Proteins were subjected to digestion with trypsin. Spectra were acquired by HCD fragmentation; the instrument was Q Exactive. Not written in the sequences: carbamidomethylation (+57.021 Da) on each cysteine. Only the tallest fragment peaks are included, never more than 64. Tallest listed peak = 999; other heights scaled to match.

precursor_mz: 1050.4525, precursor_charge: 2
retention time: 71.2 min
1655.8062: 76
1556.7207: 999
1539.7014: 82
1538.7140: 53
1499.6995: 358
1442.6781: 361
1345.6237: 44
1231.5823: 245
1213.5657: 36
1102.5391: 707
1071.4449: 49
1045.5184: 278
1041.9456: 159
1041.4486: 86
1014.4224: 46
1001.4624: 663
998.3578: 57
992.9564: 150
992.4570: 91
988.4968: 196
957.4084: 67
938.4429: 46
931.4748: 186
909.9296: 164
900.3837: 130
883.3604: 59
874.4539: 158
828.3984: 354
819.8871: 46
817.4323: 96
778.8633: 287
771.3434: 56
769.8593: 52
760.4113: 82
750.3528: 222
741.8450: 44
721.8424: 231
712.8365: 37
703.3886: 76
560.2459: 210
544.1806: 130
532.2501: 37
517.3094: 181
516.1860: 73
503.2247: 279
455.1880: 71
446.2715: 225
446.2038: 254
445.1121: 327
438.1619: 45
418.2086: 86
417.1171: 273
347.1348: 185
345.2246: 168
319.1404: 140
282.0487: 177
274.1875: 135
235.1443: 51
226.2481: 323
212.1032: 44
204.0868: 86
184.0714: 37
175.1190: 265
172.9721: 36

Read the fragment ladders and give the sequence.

The precursor is at m/z 1050.4525, its charge is 2+, and its neutral mass is 2098.890 Da.

y ladder (C-terminus first), start = water + proton (19.018):
y1 175.1190: +156.1012 = R
y2 274.1875: +99.0685 = V
y3 345.2246: +71.0371 = A
y4 446.2715: +101.0469 = T
y5 517.3094: +71.0379 = A
y6 703.3886: +186.0792 = W
y7 760.4113: +57.0227 = G
y8 817.4323: +57.0210 = G
y9 874.4539: +57.0216 = G
y10 931.4748: +57.0209 = G
y11 988.4968: +57.0220 = G
y12 1045.5184: +57.0216 = G
y13 1102.5391: +57.0207 = G
y14 1231.5823: +129.0432 = E
y15 1345.6237: +114.0414 = N
y16 1442.6781: +97.0544 = P
y17 1499.6995: +57.0214 = G
y18 1556.7207: +57.0212 = G
Step from the final y ion to the whole peptide (MH+): 543.18 = a gap (residues unknown)

b ions read from the N-terminal end; the starting point is a proton (1.007):
b 282.0487: +281.0414 = a gap (residues unknown)
b 445.1121: +163.0634 = Y
b 544.1806: +99.0685 = V
b 998.3578: +454.1772 = a gap (residues unknown)

Reading, N- to C-terminus: (281.0414 Da)YVGGPNEGGGGGGGWATAVR (unresolved stretches are given as masses).

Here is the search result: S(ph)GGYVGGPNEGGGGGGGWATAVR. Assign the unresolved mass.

281.0414 Da is S(ph)GG, whose residues add up to 281.041.
Peptide mass: 2098.886 Da (calculated).

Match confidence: 0.99
Ion assignments: y18+ 1556.7207, y13+ 1102.5391, prec-H3PO4++ 1001.4624, y16+ 1442.6781, y17+ 1499.6995, y19++ 828.3984, b4+ 445.1121, y18++ 778.8633, b6-H3PO4+ 503.2247, y12+ 1045.5184, a4+ 417.1171, y1+ 175.1190, b5-H3PO4+ 446.2038, y14+ 1231.5823, y16++ 721.8424, y4+ 446.2715, y17++ 750.3528, b7-H3PO4+ 560.2459, y11+ 988.4968, y10+ 931.4748, b4-H3PO4+ 347.1348, y5+ 517.3094, b3+ 282.0487, y3+ 345.2246, y20++ 909.9296, prec-NH3++ 1041.9456, y9+ 874.4539, y2+ 274.1875, b5+ 544.1806, b10-H3PO4+ 900.3837, y8+ 817.4323, prec-H2O++ 1041.4486, y7+ 760.4113, y18-NH3+ 1539.7014, y6+ 703.3886, a5+ 516.1860, int(PNEGG) 455.1880, b11-H3PO4+ 957.4084, b10+ 998.3578, b9-H3PO4+ 771.3434, y18-H2O+ 1538.7140, y18-H2O++ 769.8593, b13-H3PO4+ 1071.4449, y21++ 938.4429, b12-H3PO4+ 1014.4224, y19-NH3++ 819.8871, y15+ 1345.6237, y17-NH3++ 741.8450, int(PN) 212.1032, y16-H2O++ 712.8365, b3-H3PO4+ 184.0714, y14-H2O+ 1213.5657